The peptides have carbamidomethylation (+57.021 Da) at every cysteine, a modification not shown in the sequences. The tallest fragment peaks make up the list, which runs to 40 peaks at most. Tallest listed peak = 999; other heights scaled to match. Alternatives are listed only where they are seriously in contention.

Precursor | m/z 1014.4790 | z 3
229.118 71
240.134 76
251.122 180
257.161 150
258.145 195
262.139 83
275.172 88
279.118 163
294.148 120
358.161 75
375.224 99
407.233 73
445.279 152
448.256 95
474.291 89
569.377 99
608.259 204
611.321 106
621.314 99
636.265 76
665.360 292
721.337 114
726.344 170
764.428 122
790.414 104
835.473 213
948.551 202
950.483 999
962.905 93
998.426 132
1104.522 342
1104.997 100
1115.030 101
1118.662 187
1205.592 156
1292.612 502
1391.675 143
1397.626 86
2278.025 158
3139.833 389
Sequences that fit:
1) KGVYYDENCNSDNLNHAVLAVGYGIQK (prob. 90%)
PTMs: only the fixed ones
Formula: C132H201N37O44S
Monoisotopic mass: 3040.4349 Da
Precursor mass error: -6.5 ppm
Bonds covered: 10 of 26
Stretches of unproven order: K1-Y4, E7-H16, A17-V18, G22-Y23, G24-I25, Q26-K27
Assigned peaks:
- 275.172: y2
- 445.279: y4
- 665.360: y6
- 764.428: y7
- 835.473: y8
- 948.551: y9
- 1118.662: y11
- 448.256: b4
- 611.321: b5
- 726.344: b6
- 2278.025: b20
- 257.161: y2-H2O
- 258.145: y2-NH3

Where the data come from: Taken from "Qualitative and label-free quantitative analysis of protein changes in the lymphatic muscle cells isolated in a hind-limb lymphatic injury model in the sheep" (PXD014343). Taxon: Ovis aries. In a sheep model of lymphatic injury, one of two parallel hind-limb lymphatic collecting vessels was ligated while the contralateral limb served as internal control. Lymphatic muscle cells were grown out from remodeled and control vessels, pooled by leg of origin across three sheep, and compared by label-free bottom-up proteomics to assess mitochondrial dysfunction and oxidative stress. The peptides result from digestion with trypsin. Instrument = Q Exactive.